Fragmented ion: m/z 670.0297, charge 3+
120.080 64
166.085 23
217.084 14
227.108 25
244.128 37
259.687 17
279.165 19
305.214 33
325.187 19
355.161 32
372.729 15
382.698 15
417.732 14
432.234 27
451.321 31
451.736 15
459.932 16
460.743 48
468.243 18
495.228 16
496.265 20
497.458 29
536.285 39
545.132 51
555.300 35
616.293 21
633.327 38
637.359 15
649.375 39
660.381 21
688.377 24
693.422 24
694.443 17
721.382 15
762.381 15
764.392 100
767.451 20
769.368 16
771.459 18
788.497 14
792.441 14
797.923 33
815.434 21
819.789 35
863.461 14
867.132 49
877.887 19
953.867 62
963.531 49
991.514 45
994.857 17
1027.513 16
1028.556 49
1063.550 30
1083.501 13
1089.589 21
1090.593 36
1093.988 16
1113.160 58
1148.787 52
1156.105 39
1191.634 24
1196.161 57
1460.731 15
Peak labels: 120.080 [immonium F] | 166.085 [y1] | 279.165 [y2] | 305.214 [tag ion] | 355.161 [int PEQ] | 468.243 [int PEQL] | 536.285 [b2] | 616.293 [y5-NH3] | 633.327 [y5] | 649.375 [b3] | 764.392 [b4] | 863.461 [b5] | 963.531 [a7] | 991.514 [b7] | 1090.593 [b8]
Peptide candidates:
1) (tmtpro)-AC(cam)LDVGAVIATPEQLF (confidence 0.99)
Modified residues: a TMTpro tag on the N-terminus and carbamidomethylation on C2
Elemental formula: C84[13C]7H147N19[15N]2O27S
Theoretical neutral mass: 2007.0672 Da
Error: +0.1 ppm
Matched intensity: 31%
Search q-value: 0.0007
Source protein: Versican core protein (VCAN, P13611)
Protein positions: 171-186
Taxon: Homo sapiens
Specificity: one end was not made by the enzyme
Order not fixed by the main ion series: A1-C2, G6-A7, I9-T11, P12-Q14

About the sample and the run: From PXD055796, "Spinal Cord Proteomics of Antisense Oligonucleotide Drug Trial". The material is from Homo sapiens. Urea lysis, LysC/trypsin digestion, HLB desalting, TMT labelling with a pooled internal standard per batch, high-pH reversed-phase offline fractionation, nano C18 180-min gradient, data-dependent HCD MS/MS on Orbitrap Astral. Recorded for this sample: run type: fraction series; material: spinal cord tissue; extract: high-pH reversed-phase peptide fraction; fraction: 86. Protease used: trypsin. Instrument: Orbitrap Astral, HCD.